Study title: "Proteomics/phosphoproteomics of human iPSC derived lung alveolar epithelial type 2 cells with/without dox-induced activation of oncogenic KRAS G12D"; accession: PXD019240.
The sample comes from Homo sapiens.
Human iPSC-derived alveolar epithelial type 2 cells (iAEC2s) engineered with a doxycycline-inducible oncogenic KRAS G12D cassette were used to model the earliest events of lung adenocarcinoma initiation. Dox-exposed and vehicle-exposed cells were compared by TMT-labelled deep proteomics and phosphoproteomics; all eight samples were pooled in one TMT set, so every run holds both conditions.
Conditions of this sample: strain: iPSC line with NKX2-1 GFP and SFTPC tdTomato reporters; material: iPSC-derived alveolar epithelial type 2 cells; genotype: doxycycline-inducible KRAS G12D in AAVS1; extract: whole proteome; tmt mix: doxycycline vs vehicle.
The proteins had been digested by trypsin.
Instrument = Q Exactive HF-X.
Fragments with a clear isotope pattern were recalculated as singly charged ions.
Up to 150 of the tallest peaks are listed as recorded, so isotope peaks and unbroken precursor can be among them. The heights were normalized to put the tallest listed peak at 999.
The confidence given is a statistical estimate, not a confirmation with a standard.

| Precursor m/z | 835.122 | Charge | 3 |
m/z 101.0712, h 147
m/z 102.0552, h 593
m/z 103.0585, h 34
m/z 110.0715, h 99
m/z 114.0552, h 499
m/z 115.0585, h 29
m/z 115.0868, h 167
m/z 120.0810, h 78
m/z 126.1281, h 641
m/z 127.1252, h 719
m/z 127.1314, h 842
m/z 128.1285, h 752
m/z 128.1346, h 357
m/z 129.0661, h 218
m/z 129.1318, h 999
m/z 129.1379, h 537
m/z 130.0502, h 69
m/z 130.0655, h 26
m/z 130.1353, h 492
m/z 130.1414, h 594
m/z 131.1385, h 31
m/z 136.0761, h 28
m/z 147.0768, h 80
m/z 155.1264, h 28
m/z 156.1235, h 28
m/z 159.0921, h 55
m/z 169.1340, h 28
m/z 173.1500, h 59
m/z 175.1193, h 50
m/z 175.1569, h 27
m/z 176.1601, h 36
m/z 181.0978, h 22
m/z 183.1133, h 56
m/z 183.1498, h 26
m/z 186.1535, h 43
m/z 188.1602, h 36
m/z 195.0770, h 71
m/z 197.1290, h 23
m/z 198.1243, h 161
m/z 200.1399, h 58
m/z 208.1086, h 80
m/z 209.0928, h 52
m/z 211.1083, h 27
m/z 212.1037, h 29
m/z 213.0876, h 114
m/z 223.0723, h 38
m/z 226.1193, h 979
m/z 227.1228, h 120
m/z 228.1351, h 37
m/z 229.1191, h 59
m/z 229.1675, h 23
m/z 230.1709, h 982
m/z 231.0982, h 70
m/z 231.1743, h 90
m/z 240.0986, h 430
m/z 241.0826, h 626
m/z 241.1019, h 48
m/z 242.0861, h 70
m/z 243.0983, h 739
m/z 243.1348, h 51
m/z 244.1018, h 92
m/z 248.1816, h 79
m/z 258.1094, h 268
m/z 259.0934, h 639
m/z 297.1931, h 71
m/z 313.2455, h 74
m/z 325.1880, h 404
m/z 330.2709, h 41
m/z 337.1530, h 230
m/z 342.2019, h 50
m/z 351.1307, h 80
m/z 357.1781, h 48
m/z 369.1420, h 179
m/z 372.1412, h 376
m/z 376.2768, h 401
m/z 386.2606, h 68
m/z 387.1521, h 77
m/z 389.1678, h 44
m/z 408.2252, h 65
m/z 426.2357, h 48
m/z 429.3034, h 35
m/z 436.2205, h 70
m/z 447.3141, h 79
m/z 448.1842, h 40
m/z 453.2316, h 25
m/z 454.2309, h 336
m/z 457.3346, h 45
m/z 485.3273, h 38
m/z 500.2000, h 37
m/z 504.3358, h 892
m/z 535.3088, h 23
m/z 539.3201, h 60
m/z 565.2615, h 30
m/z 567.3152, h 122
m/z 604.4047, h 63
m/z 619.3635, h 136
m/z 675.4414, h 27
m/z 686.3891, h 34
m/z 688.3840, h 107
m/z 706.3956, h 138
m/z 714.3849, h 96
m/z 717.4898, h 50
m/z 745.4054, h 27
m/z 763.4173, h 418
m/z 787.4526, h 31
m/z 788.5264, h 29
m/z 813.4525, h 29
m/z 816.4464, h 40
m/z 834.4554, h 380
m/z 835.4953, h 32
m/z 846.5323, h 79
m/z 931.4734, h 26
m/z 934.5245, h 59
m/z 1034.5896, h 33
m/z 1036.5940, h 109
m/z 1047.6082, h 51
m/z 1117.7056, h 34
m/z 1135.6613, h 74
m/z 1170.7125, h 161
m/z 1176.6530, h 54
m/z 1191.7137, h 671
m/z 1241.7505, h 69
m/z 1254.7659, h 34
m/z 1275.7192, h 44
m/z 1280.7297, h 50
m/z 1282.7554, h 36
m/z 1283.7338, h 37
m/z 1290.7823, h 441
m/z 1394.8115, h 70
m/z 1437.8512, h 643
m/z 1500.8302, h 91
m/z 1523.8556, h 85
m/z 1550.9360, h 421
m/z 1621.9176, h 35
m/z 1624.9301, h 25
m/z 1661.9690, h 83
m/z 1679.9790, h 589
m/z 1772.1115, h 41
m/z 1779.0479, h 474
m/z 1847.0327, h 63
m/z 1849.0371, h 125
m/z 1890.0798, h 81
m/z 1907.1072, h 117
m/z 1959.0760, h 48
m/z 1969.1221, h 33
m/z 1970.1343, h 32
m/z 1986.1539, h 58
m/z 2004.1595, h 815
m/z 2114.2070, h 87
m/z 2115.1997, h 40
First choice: (+42.01)-AEEQPQVELFVK(+229.16)AGSDGAK(+229.16)
Reliability: 0.99
Calculated mass: 2502.3372 Da; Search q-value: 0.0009; Protein: Chloride intracellular channel protein 1 (CLIC1, O00299); Residues: 2-20
Peak annotations: 101.0712 [immonium Q] | 102.0552 [immonium E] | 103.0585 [immonium E M+1] | 114.0552 [b1+] | 115.0585 [b1+ M+1] | 120.0810 [immonium F] | 126.1281 [reporter] | 127.1252 [reporter] | 127.1314 [reporter] | 128.1285 [reporter] | 128.1346 [reporter] | 129.0661 [int. AG] | 129.1318 [reporter] | 129.1379 [reporter] | 130.1353 [reporter] | 130.1414 [reporter] | 131.1385 [reporter] | 198.1243 [int. QP-CO] | 200.1399 [int. QV-CO] | 211.1083 [int. VE-H2O] | 226.1193 [int. QP] | 227.1228 [int. QP M+1] | 228.1351 [int. QV] | 229.1191 [int. VE] | 230.1709 [cleaved tag] | 231.0982 [int. EE-CO] | 231.1743 [cleaved tag M+1] | 240.0986 [int. EQ-H2O] | 241.0826 [int. EE-H2O] | 241.1019 [int. EQ-H2O M+1] | 242.0861 [int. EE-H2O M+1] | 243.0983 [b2+] | 243.1348 [int. EL] | 244.1018 [b2+ M+1] | 258.1094 [int. EQ] | 259.0934 [int. EE] | 325.1880 [int. PQV] | 342.2019 [int. VEL] | 357.1781 [int. QVE] | 369.1420 [int. EEQ-H2O] | 372.1412 [b3+] | 376.2768 [y1+] | 387.1521 [int. EEQ] | 429.3034 [y2-H2O+] | 447.3141 [y2+] | 454.2309 [int. PQVE] | 457.3346 [int. VK(+229.16)] | 500.2000 [b4+] | 504.3358 [y3+] | 567.3152 [int. PQVEL] | 604.4047 [int. FVK(+229.16)] | 619.3635 [y4+] | 675.4414 [int. FVK(+229.16)A] | 688.3840 [y5-H2O+] | 706.3956 [y5+] | 714.3849 [int. PQVELF] | 717.4898 [int. LFVK(+229.16)] | 745.4054 [y6-H2O+] | 763.4173 [y6+] | 816.4464 [y7-H2O+] | 1191.7137 [y8+] | 1290.7823 [y9+] | 1437.8512 [y10+] | 1550.9360 [y11+] | 1661.9690 [y12-H2O+] | 1679.9790 [y12+] | 1779.0479 [y13+] | 1890.0798 [y14-NH3+] | 1907.1072 [y14+] | 1986.1539 [y15-H2O+] | 2004.1595 [y15+] | 2114.2070 [y16-H2O+] | 2115.1997 [y16-H2O+ M+1]